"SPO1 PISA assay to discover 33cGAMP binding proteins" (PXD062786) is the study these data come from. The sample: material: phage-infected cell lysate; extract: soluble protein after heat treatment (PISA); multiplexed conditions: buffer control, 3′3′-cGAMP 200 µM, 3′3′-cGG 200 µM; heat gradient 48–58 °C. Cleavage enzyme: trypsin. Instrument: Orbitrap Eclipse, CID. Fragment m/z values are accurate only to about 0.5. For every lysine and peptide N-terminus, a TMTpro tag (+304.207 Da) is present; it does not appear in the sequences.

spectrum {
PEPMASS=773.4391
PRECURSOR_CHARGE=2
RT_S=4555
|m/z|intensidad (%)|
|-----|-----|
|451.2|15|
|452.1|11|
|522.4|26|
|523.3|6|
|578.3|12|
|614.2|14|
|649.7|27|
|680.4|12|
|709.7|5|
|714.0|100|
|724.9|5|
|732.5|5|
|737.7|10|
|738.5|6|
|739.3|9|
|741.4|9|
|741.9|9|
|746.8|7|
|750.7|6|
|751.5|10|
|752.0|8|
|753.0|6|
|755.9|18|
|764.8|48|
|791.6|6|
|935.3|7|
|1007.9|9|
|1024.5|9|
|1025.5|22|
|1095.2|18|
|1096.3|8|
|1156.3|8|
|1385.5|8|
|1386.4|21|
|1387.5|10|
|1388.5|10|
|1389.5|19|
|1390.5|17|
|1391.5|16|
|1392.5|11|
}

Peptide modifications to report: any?
None to report.

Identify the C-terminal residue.
Lysine (K)

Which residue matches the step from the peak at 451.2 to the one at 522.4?
Here the gap is 71.2, a match for alanine (A) with its residue mass of 71.0.

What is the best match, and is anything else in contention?
FVEQTDAK (firm, 98%)

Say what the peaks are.
y1: 451.2
y2: 522.4
b3: 680.4
prec-H2O(2+): 764.8
b6: 1024.5
b7: 1095.2
b7 iso1: 1096.3

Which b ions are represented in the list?
b3, b6 and b7.